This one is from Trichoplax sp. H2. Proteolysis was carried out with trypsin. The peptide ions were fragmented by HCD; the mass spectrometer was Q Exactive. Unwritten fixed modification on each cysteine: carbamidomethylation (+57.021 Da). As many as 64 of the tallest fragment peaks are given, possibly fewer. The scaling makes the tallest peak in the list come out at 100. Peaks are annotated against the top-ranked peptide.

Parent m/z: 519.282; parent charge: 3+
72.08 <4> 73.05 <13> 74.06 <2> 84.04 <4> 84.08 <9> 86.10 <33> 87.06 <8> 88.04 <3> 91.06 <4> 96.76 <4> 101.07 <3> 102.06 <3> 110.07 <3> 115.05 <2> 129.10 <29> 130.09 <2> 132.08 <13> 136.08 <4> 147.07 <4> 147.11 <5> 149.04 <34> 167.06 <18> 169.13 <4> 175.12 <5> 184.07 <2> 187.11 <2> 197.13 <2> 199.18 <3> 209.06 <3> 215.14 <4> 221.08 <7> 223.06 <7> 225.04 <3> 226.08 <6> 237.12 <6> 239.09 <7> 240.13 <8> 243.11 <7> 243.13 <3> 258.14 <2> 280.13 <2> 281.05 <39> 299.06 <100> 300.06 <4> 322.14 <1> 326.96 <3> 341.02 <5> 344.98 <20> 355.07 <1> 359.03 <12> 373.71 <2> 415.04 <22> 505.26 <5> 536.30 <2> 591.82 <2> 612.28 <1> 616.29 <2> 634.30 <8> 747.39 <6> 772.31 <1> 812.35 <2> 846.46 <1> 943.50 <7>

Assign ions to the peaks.
- y1 +K, 147.11
- y1^2, 74.06
- y4 +TQE, 505.26
- y5 +E, 634.30
- y6 +I, 747.39
- y7 +V, 846.46
- y8 +P, 943.50
- y9^2 +K, 536.30
- b2 +NQ, 243.11
- y1-H2O, 129.10
- y1-NH3, 130.09
- y2-H2O, 258.14
- y5-H2O, 616.29
- y10-H2O^2, 591.82
- b2-NH3, 226.08
- a1, 87.06
- V immonium, 72.08
- E-H2O immonium, 84.04
- K-NH3 immonium, 84.08
- L/I immonium, 86.10
- Q immonium, 101.07
- E immonium, 102.06

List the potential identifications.
NQIEKPVIETQEK 0.99

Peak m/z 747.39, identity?
The signal at m/z 747.39 corresponds to y6, namely the last 6 residues (IETQEK), charge 1+.